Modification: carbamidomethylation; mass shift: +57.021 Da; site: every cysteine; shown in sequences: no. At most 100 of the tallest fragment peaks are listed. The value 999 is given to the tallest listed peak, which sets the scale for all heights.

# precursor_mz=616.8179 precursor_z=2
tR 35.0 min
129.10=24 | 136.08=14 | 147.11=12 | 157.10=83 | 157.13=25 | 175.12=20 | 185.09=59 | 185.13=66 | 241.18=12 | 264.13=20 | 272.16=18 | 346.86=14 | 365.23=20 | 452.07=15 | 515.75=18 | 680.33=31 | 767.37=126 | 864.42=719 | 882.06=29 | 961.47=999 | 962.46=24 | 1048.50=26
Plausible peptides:
1. IASPPSYENVR, 99%
Modified residues: none
Mass error: +1.3 ppm
Bonds covered: 6 of 10
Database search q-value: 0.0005
Protein: Rho-related GTP-binding protein RhoG (RHOG, P84095)
Taxon: Homo sapiens
Specificity: one end was not made by the enzyme
Order not fixed by the main ion series: I1-A2, Y7-V10
Peaks accounted for:
  136.08 immonium Y
  157.10 int. SP-CO
  157.13 a2+
  175.12 y1+
  185.09 int. SP
  185.13 b2+
  272.16 b3+
  515.75 y9-H2O++
  680.33 y5+
  767.37 y6+
  864.42 y7+
  961.47 y8+
  1048.50 y9+

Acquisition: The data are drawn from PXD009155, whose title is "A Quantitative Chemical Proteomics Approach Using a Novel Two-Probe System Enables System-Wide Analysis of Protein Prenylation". Species listed for the study: Homo sapiens and Mus musculus. Cells labelled with YnF/YnGG; lysates clicked to AzRB capture reagent, NeutrAvidin enrichment, on-bead reduction, alkylation and trypsin digestion, stage-tip cleanup; whole proteome by chloroform-methanol precipitation and in-solution digestion; LC-MS/MS on Q Exactive. The digesting enzyme was trypsin. The peptides were measured on Q Exactive.